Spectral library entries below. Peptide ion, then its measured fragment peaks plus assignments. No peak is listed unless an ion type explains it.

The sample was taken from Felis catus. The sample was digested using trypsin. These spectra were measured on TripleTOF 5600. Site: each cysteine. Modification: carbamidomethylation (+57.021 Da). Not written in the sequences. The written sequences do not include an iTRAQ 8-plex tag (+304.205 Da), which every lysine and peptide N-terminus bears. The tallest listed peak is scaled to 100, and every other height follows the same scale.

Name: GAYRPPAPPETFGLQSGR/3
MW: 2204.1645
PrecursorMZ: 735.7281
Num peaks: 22
136.075 27 imm Y
158.092 21 y1-NH3
175.118 24 y1
433.265 12 b2
568.337 10 a3
596.329 20 b3
617.341 22 y6
752.440 13 b4
764.401 11 y7
832.454 30 b5-NH3
848.437 11 y8-NH3
994.480 11 y9
1000.543 12 b7-NH3
1017.583 11 b7
1091.550 21 y10
1171.595 19 y11-NH3
1188.600 100 y11
1259.635 10 y12
1356.693 11 y13
1441.776 14 b11
1453.747 38 y14
1645.885 14 b13
Confidence: firm